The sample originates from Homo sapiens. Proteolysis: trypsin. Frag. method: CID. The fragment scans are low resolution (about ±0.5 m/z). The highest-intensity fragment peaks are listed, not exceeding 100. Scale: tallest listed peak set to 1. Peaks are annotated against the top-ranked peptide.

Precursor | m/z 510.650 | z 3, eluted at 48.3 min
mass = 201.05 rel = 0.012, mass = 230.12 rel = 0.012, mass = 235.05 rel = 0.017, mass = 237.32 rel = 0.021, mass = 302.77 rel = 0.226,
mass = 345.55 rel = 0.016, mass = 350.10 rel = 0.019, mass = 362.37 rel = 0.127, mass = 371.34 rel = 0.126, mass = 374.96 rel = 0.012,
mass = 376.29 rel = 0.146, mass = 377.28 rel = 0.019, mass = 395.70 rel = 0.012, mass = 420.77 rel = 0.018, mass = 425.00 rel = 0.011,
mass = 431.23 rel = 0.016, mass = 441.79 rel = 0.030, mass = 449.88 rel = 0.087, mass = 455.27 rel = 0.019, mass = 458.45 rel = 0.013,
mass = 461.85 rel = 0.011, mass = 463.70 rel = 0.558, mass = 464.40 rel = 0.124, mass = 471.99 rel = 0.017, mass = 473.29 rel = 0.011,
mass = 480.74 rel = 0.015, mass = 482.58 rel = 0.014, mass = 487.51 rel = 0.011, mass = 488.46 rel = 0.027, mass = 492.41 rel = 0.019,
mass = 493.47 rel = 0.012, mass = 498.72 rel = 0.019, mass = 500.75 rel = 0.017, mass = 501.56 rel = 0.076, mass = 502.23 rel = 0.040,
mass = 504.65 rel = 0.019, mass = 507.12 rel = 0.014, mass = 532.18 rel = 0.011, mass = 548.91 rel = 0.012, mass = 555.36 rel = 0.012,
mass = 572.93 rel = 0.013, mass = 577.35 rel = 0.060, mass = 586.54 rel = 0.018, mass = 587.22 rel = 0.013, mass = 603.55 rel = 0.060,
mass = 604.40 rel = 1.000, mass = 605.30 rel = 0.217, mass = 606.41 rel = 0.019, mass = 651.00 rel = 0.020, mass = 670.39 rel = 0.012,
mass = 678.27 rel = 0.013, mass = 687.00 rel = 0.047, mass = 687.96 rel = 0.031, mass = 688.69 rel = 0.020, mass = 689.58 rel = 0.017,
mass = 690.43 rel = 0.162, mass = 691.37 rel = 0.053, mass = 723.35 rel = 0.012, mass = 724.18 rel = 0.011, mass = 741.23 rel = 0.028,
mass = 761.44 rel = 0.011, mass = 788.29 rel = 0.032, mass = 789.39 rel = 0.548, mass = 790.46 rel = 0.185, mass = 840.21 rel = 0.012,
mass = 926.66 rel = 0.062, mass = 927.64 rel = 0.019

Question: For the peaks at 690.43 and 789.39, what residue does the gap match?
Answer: The distance between the peaks is 98.96, which fits the residue mass of valine (V), 99.07.

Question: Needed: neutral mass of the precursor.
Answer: The expression (m/z − 1.00728) × 3 evaluates to 1528.928 Da.

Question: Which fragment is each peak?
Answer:
m/z 376.29: y1 +K[TMT6plex]
m/z 604.40: y3 +PM
m/z 302.77: y3^2+
m/z 371.34: y4^2+ +H
m/z 577.35: b3 +[TMT6plex]-YLA
m/z 690.43: b4 +I
m/z 789.39: b5 +V
m/z 926.66: b6 +H
m/z 463.70: b6^2+
m/z 362.37: y4-18^2+
m/z 377.28: y1 isotope
m/z 605.30: y3 isotope
m/z 691.37: b4 isotope
m/z 790.46: b5 isotope
m/z 927.64: b6 isotope

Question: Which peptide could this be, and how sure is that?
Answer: {"[TMT6plex]-YLAIVHPMK[TMT6plex]": "99%"}

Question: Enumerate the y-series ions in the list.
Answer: y1, y3 and y4.

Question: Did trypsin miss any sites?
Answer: It has none.

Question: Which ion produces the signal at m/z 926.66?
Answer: The peak at m/z 926.66 comes from b6, that is, the first 6 residues (YLAIVH), charge 1+.